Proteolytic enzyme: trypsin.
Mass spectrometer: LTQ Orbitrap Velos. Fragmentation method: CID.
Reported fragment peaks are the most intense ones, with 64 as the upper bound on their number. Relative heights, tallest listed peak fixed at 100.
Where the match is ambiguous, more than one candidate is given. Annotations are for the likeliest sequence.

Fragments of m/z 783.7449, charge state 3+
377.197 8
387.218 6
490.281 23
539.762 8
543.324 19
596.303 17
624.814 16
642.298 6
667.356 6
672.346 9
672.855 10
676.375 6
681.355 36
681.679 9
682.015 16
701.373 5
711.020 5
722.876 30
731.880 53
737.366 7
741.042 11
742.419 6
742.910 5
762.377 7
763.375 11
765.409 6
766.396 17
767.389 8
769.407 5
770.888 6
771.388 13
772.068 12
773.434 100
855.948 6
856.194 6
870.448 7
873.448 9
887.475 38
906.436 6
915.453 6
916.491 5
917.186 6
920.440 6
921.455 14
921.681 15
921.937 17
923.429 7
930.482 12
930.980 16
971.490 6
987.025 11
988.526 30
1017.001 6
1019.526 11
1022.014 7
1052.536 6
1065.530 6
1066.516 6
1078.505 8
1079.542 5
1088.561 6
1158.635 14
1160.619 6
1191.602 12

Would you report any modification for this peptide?
No, nothing to report.

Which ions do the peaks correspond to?
377.197 [y_3+ +MAR] | 490.281 [y_4+ +I] | 676.375 [y_6+ +SV] | 773.434 [y_7+ +P] | 387.218 [y_7++] | 887.475 [y_8+ +N] | 988.526 [y_9+ +T] | 1158.635 [y_11+ +GL] | 915.453 [b_9+] | 1078.505 [b_10+ +Y] | 539.762 [b_10++] | 1191.602 [b_11+ +L] | 596.303 [b_11++] | 624.814 [b_12++ +G] | 681.355 [b_13++ +L] | 731.880 [b_14++ +T] | 930.482 [b_18++] | 987.025 [b_19++ +I] | 1052.536 [b_20++ +M] | 870.448 [y_8-NH3+] | 971.490 [y_9-NH3+] | 672.346 [b_13-H2O++] | 722.876 [b_14-H2O++] | 1079.542 [b_21-NH3++] | 930.980 [b_18++ M+1]

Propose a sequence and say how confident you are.
DQSGKIASQYLGLTNPSVIMAR (prob. 0.99)

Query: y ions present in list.
y3, y4, y6, y7, y8, y9 and y11.

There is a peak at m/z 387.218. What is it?
Identity of m/z 387.218: y_7++ - the last 7 residues (PSVIMAR), charge 2+.

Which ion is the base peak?
m/z 773.434 is labelled y_7+, which refers to the last 7 residues (PSVIMAR), charge 1+.